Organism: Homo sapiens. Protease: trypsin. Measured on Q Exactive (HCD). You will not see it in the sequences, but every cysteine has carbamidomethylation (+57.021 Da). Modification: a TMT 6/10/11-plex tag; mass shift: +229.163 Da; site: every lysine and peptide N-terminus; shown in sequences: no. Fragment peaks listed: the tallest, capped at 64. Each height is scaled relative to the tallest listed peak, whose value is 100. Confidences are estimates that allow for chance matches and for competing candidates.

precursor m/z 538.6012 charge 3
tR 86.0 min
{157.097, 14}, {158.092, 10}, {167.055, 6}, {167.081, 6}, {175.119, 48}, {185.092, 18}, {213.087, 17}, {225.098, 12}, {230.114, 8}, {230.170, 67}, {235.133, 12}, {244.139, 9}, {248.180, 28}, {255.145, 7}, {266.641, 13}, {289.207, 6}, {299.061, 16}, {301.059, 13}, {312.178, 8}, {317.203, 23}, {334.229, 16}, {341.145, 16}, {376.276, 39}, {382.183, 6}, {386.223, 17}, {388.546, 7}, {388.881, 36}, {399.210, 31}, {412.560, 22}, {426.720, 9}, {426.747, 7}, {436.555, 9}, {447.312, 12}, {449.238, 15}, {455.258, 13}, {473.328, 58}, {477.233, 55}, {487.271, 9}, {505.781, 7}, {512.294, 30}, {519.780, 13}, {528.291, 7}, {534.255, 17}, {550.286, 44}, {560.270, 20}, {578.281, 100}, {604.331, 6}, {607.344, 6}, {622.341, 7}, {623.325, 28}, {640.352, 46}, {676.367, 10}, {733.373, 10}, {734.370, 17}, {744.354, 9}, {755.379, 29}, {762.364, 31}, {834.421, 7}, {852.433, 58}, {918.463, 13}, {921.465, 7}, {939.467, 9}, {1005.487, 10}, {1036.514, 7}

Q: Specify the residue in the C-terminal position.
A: Arginine, symbol R.

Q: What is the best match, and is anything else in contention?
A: SCTPSPDQISHR
ID confidence: 0.99

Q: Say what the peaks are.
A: 578.281 is b3+, 230.170 is intact tag, 852.433 is y7+, 477.233 is b2+, 175.119 is y1+, 640.352 is y5+, 550.286 is a3+, 762.364 is b5+, 399.210 is y3+, 512.294 is y4+, 755.379 is y6+, 623.325 is y5-NH3+, 317.203 is b1+, 560.270 is b3-H2O+, 185.092 is internal PS, 734.370 is a5+, 213.087 is internal PD, 341.145 is internal PDQ, 449.238 is a2+, 157.097 is internal PS-CO, 225.098 is internal SH, 158.092 is y1-NH3+, 939.467 is y8+, 744.354 is b5-H2O+, 426.720 is y7++, 312.178 is y2+, 834.421 is y7-H2O+, 1036.514 is y9+, 622.341 is y5-H2O+, 382.183 is y3-NH3+, 289.207 is a1+, 167.081 is internal PS-H2O

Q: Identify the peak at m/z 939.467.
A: m/z 939.467 represents y8+, namely the last 8 residues (SPDQISHR), charge 1+.

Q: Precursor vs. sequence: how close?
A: Using the theoretical m/z of 538.6016, one obtains an error of -0.8 ppm.

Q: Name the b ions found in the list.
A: b1, b2, b3 and b5.

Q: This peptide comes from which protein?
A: Zinc finger CCCH-type antiviral protein 1 (ZC3HAV1, Q7Z2W4), residues 271 to 282.